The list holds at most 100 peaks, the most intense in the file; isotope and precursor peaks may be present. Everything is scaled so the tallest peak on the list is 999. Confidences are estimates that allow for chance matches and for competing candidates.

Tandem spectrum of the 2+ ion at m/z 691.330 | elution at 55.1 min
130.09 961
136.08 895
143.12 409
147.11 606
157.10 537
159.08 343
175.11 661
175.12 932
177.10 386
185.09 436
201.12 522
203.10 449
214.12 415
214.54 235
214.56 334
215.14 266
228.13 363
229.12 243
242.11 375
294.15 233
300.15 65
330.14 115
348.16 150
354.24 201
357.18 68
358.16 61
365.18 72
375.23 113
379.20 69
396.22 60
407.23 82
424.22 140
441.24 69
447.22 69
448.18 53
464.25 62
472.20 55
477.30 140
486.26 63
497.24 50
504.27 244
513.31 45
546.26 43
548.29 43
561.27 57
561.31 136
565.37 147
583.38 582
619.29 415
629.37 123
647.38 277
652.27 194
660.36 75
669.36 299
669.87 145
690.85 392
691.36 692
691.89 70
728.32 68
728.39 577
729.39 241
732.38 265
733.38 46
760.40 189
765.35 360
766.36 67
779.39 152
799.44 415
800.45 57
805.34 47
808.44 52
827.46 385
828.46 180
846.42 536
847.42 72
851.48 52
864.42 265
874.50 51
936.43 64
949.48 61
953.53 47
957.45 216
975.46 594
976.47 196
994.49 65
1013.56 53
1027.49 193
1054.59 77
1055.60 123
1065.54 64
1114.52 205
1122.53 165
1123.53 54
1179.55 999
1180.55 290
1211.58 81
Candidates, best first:
* TTGFENIDELN[+0.9840]K [near certain, 98%]
Calculated monoisotopic mass: 1380.6409 Da; Explained intensity: 35%; Precursor neutral mass: 1380.645 Da; Residues the ladder does not order: L10-N11
Ions assigned:
m/z 130.09: y1-17
m/z 147.11: y1
m/z 175.11: a2
m/z 185.09: b2-18
m/z 203.10: b2
m/z 242.11: b3-18
m/z 357.18: ENI internal
m/z 358.16: IDE internal
m/z 375.23: y3
m/z 448.18: GFEN internal
m/z 472.20: ENID internal
m/z 486.26: y4-18
m/z 504.27: y4
m/z 619.29: y5
m/z 732.38: y6
m/z 733.38: y6 13C
m/z 846.42: y7
m/z 847.42: y7 13C
m/z 957.45: y8-18
m/z 975.46: y8
m/z 976.47: y8 13C
m/z 1122.53: y9
m/z 1123.53: y9 13C
m/z 1179.55: y10
m/z 1180.55: y10 13C

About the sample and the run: Digestion: trypsin. Instrument = Q Exactive.